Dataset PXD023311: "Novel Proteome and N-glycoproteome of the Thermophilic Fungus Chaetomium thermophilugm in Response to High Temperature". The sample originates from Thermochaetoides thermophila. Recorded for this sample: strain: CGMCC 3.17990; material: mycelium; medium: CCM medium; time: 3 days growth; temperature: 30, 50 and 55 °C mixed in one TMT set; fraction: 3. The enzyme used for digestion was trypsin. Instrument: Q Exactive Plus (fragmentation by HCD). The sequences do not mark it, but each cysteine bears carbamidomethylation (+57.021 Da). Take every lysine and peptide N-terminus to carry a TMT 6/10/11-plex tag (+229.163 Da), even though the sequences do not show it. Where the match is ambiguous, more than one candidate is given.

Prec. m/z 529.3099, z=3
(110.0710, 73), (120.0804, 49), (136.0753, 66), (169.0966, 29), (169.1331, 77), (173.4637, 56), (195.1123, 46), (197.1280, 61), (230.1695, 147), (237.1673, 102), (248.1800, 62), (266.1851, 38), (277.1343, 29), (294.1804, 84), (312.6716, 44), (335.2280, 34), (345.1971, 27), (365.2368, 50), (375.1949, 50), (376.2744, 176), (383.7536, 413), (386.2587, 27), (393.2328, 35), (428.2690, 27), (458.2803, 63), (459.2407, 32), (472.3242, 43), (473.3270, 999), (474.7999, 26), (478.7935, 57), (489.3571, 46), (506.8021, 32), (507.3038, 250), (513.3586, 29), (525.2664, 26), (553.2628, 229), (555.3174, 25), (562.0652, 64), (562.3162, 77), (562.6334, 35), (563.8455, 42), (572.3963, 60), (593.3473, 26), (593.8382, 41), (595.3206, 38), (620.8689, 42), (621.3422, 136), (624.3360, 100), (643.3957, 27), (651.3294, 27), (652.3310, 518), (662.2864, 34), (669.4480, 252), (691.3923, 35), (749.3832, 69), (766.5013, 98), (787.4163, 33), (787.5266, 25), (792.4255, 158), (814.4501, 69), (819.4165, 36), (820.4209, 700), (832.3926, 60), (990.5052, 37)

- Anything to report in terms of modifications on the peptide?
  No modifications to list.

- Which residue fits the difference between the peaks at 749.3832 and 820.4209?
  Taking the difference yields 71.0377, in agreement with alanine (A), residue mass 71.0371.

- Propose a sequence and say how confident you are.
  #1 YCVPAPPVPK, probability 99%

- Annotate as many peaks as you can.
  136.0753 immonium Y | 169.0966 internal-PA | 169.1331 internal-VP-CO | 195.1123 internal-PP | 197.1280 internal-VP | 230.1695 whole tag | 237.1673 y2++ | 294.1804 internal-PPV | 335.2280 y4++ | 365.2368 a1 | 376.2744 y1 | 383.7536 y5++ | 393.2328 b1 | 473.3270 y2 | 525.2664 a2 | 553.2628 b2 | 572.3963 y3 | 624.3360 a3 | 652.3310 b3 | 669.4480 y4 | 749.3832 b4 | 766.5013 y5 | 792.4255 a5 | 820.4209 b5

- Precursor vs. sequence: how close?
  Taking 529.3107 as the calculated m/z, the error equals -1.6 ppm.